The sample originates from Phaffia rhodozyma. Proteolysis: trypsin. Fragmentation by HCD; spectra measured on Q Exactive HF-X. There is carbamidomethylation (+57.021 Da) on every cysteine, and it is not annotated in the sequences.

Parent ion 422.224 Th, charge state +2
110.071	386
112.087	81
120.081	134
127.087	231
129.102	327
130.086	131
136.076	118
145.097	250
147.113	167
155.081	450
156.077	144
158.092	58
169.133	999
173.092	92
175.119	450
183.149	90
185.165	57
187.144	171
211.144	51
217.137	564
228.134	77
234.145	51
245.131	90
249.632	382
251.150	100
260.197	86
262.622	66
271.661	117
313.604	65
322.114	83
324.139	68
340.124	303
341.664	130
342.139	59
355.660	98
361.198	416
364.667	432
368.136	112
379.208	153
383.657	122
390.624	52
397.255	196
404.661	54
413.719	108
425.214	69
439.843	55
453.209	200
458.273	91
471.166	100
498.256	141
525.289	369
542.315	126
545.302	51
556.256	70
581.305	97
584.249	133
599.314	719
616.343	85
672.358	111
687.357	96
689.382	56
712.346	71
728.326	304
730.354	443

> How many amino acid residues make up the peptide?
7 amino acid residues.

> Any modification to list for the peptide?
No, none.

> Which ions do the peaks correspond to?
y1 147.113
y2 260.197
y3 397.255
y5 599.314
y6 730.354
b2 245.131
b5 584.249
y1-H2O 129.102
y1-NH3 130.086
y5-H2O 581.305
y6-H2O 712.346
a2 217.137
a5 556.256
int. SDH-H2O 322.114
int. SDH 340.124
int. SDHL 453.209
int. MSDH 471.166
imm(H) 110.071

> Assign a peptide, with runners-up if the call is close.
LMSDHLK, 95%

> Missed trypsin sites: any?
None were missed.

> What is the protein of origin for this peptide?
Malic enzyme (A0A0F7SWB5), residues 123 to 129.

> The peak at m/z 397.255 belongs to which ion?
For m/z 397.255, the assignment is y3: the last 3 residues (HLK), charge 1+.

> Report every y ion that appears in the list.
y1, y2, y3, y5 and y6.